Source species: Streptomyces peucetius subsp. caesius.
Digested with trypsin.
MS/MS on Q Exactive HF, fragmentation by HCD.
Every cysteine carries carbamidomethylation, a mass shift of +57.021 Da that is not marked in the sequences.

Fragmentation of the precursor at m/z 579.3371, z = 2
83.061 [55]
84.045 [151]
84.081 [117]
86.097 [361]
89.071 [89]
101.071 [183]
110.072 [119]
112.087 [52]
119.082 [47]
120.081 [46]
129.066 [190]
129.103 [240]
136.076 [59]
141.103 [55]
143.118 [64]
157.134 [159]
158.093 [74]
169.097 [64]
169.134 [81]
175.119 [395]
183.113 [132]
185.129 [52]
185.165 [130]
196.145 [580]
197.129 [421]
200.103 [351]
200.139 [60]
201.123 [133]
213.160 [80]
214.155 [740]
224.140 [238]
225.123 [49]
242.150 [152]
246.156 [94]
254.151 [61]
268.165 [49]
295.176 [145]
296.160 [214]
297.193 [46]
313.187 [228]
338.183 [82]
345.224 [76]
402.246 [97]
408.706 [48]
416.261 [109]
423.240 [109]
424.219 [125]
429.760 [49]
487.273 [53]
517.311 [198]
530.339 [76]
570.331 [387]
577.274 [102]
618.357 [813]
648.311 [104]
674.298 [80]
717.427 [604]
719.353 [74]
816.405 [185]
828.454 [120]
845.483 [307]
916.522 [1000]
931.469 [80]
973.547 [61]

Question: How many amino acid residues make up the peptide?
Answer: Length: 11 residues.

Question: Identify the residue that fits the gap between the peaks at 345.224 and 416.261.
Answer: They sit 71.037 apart, and that matches alanine (A) (residue mass 71.037).

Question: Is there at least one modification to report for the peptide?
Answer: No.

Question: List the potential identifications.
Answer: QIAQVTTAVAR
Chance of being right: 99%

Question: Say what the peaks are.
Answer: 175.119 y1 | 246.156 y2 | 345.224 y3 | 416.261 y4 | 517.311 y5 | 618.357 y6 | 717.427 y7 | 845.483 y8 | 423.240 y8²⁺ | 916.522 y9 | 242.150 b2 | 313.187 b3 | 158.093 y1-NH3 | 828.454 y8-NH3 | 224.140 b2-H2O | 225.123 b2-NH3 | 295.176 b3-H2O | 296.160 b3-NH3 | 424.219 b4-NH3 | 101.071 a1 | 214.155 a2 | 570.331 prec-H2O²⁺ | 157.134 internal IA-CO | 183.113 internal VT-H2O | 185.129 internal IA | 200.103 internal AQ | 201.123 internal VT | 84.045 immonium Q-NH3 | 86.097 immonium L/I | 112.087 immonium R-NH3

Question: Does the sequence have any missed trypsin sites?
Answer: None present.

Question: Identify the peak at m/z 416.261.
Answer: The ion at m/z 416.261 is y4, corresponding to the last 4 residues (AVAR), charge 1+.

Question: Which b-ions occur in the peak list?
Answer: b2 and b3.